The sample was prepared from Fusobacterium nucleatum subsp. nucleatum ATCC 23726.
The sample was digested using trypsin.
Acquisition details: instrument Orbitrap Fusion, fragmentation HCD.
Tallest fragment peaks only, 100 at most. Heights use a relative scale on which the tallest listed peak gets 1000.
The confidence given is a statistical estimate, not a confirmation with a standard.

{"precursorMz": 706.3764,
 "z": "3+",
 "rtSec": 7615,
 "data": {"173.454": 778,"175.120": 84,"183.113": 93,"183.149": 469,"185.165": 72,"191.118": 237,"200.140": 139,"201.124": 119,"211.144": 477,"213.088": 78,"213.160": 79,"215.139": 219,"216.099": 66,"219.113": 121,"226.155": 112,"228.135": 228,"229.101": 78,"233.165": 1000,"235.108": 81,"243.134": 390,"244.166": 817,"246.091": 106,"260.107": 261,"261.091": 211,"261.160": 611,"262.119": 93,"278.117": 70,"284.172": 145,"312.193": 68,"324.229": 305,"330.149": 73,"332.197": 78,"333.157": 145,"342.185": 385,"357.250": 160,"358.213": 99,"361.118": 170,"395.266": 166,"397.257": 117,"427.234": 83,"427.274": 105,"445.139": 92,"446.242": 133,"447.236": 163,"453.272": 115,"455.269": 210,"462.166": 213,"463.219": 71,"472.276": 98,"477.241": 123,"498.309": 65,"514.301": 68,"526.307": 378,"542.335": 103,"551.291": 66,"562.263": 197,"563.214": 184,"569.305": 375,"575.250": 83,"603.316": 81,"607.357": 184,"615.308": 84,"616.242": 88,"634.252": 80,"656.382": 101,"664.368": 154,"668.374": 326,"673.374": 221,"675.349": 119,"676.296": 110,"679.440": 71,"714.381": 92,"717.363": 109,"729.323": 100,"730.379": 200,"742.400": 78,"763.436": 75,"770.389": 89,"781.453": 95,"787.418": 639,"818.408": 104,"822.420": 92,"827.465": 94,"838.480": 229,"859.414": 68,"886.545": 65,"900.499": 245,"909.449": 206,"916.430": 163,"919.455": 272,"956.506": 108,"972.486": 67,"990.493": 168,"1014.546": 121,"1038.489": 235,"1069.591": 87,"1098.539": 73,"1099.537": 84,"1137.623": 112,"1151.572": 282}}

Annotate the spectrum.
y2-H2O (226.155), b2 (229.101), y2 (244.166), int PLI (324.229), int IAF (332.197), int AFN (333.157), b3 (342.185), y3 (357.250), int NMD (361.118), int PLIA (395.266), a4 (427.274), int IAFN (446.242), b4 (455.269), int TNMD (462.166), y4 (472.276), a5 (498.309), b5 (526.307), int PLIAF (542.335), y5 (603.316), b6 (673.374), y6 (717.363), b7-NH3 (770.389), b7 (787.418), y7 (818.408), b8 (900.499), y8 (919.455), y9-H2O (972.486), y9 (990.493), b9 (1014.546)

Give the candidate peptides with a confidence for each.
MPLIAFNINLATTNMDIPK
Est. probability: 0.99

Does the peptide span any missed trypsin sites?
No site was missed.